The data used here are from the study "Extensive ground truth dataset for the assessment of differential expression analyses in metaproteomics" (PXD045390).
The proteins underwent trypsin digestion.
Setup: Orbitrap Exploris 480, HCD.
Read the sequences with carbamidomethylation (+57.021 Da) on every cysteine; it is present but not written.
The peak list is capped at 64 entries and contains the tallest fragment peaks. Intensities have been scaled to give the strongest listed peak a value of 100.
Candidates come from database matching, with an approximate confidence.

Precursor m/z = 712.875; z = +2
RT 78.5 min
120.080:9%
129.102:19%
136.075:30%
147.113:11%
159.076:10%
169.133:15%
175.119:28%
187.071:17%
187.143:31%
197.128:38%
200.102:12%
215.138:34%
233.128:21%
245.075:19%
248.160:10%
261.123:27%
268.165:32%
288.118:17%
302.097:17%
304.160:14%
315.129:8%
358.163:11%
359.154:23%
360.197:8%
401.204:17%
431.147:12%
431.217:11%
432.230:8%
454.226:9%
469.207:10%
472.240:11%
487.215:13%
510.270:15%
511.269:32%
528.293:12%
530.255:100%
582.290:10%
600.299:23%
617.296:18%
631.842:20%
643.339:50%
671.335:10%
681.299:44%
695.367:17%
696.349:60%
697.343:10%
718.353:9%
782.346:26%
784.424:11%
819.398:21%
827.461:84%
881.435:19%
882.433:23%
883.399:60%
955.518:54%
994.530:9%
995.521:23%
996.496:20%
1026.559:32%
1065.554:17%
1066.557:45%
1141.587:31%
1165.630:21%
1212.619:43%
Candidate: YPVAIEQAYAATK (prob. 0.90)
Modifications: none | Calculated mass: 1423.7347 Da | Intensity explained: 11% | Bonds covered: 5 of 12 | Precursor neutral mass: 1423.735 Da | Order not fixed by the main ion series: Y1-P2, A4-I5, E6-A11
Ion assignments:
  136.075 Imm-Y
  261.123 b2
  233.128 a2
  129.102 y1-H2O
  881.435 y8
  1065.554 y10
  304.160 y6-NH3 2+
  147.113 y1
  248.160 y2
Likely also present: GEDELTTPDFM[Oxidation]R (2+, m/z 713.81): y1 175.119, b2 187.071, b3 302.097, y5 681.299, y6 782.346, y7 883.399